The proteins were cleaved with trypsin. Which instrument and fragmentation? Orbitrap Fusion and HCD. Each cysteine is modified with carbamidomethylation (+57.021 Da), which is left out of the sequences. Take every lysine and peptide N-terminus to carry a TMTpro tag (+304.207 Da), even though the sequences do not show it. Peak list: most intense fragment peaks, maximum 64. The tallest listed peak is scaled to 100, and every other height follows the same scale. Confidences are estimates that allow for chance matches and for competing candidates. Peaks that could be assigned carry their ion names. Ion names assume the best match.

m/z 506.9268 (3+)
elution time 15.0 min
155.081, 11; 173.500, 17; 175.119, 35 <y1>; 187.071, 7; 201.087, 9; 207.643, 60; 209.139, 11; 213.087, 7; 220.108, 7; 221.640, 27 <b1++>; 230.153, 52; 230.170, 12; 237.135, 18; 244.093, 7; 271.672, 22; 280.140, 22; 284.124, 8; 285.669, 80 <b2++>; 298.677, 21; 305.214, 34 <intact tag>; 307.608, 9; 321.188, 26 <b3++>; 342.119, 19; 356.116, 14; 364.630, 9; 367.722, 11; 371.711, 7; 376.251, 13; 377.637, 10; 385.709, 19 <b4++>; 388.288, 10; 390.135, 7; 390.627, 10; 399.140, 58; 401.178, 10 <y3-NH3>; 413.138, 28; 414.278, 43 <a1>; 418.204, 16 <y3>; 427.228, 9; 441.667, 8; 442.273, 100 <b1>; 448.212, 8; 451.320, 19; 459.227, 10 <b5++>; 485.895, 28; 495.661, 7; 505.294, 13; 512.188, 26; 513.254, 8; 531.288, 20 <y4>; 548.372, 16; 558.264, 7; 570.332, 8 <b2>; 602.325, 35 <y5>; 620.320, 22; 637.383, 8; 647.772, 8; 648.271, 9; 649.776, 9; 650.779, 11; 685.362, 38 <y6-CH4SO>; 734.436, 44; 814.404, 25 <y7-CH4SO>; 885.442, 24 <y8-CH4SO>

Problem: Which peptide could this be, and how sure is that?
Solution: HQAEM(ox)ALNER
Confidence: 99%

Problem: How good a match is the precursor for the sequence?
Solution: The error is +0.3 ppm, given a calculated m/z of 506.9266.